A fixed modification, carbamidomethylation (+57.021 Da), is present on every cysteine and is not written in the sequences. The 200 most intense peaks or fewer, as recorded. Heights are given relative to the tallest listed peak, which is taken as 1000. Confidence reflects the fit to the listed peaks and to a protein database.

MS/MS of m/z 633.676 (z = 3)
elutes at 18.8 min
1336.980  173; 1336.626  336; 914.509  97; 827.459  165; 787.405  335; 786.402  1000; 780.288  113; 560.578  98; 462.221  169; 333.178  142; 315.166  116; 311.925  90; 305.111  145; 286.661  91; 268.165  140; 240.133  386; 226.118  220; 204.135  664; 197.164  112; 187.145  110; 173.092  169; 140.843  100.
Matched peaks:
| m/z | ion |
|---|---|
| 204.135 | y2 |
| 333.178 | y3 |
| 462.221 | y4 |
| 786.402 | y7 |
| 315.166 | y3-H2O |
| 173.092 | int. AT |
| 226.118 | int. PQ |
| 787.405 | y7 iso1 |
Best match: KLATLEAEEKPQVEEGK, probability 0.90
Chemical formula: C82H139N21O30
Calculated monoisotopic mass: 1897.9997 Da
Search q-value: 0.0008
Protein: Tetratricopeptide SHNi-TPR domain-containing protein (SMACR_07816, A0A8S8ZRA2)
Location: 216-232
Neutral mass: 1898.006 Da
Stretches of unproven order: K1-K10, P11-V13, G16-K17

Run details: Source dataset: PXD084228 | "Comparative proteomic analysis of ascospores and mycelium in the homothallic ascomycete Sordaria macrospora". Sampled organism(s): Sordaria macrospora. The sample: genotype: wild type; medium: SWG medium. The protease here was trypsin. Acquisition: HCD on Q Exactive HF.